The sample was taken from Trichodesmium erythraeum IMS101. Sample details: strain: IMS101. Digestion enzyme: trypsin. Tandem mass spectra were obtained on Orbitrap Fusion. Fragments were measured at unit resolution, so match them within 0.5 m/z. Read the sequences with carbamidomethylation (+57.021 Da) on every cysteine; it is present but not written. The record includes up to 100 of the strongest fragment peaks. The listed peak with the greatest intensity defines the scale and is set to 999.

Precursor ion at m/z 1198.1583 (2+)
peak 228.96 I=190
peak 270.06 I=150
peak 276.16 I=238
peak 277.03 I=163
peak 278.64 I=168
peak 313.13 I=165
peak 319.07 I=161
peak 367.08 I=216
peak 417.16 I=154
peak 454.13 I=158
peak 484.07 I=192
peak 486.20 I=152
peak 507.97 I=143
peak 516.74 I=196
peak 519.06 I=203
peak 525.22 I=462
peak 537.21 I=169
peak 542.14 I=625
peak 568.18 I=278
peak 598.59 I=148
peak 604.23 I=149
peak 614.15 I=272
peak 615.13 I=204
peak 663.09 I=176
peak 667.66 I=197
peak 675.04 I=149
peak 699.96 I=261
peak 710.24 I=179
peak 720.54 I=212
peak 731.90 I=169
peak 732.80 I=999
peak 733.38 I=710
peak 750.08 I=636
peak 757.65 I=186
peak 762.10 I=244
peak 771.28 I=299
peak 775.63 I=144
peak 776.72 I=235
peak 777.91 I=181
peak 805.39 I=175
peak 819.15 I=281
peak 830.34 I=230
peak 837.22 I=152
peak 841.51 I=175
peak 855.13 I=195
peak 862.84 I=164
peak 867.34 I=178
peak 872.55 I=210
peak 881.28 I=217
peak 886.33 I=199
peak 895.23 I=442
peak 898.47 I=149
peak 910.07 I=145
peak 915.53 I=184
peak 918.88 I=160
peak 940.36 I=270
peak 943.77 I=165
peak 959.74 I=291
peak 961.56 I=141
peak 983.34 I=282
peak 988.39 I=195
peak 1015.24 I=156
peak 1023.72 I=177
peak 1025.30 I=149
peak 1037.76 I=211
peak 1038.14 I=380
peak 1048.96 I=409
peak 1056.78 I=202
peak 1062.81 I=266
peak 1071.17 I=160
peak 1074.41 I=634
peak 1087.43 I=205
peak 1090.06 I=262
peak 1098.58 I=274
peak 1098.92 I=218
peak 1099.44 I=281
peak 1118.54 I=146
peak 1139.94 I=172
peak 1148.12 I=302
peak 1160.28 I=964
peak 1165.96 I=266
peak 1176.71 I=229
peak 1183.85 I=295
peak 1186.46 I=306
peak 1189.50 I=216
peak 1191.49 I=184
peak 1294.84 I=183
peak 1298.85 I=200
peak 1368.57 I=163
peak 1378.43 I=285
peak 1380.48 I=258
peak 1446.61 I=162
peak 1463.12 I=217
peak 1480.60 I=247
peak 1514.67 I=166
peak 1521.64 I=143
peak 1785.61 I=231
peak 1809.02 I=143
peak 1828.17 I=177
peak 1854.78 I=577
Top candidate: [-17.0265]-QAVPLLNPDRPLVGTGLEPQAAR
Match confidence: 90%
Modified residues: cyclisation to pyroglutamate on the N-terminus; Molecular formula: C106H175N31O32; Precursor mass error: +0.0 ppm; Explained intensity: 11%; Source protein: DNA-directed RNA polymerase subunit beta (rpoB, Q110H1); Position in protein: 554-576; Species: Trichodesmium erythraeum; Observed mass: 2394.302 Da; Stretches of unproven order: Q1-D9, P11-L12, V13-T15, G16-E18, P19-R23
Peaks accounted for: 542.14 (y5); 841.51 (y8 +GLE); 1098.58 (y11 +VGT); 732.80 (y14++ +RPL); 1087.43 (b10); 525.22 (y5-NH3)